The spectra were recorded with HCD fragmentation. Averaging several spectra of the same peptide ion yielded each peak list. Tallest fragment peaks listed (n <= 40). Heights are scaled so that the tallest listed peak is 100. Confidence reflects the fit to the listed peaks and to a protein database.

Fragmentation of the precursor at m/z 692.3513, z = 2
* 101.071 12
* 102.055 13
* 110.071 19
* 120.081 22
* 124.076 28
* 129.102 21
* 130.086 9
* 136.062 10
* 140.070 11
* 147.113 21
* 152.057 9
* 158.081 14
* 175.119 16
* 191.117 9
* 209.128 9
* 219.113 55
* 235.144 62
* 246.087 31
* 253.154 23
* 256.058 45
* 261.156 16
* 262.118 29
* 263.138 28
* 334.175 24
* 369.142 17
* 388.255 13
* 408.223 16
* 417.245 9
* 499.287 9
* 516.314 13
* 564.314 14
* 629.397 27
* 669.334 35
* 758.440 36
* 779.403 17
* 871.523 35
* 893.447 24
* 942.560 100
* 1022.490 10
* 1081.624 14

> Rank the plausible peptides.
M(+15.99)T(+79.97)IALEIQQLK
Confidence: highly likely
Alternatives: M(+15.99)T(+79.97)IALELQQLK, less likely

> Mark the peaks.
mz,ion
101.071,imm Q
102.055,imm E
129.102,y1-H2O
130.086,y1-NH3
147.113,y1
388.255,y3
499.287,y4-NH3
516.314,y4
629.397,y5
758.440,y6
871.523,y7
942.560,y8

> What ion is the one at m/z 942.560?
The peak at m/z 942.560 comes from y8, that is, the last 8 residues (ALEIQQLK), charge 1+.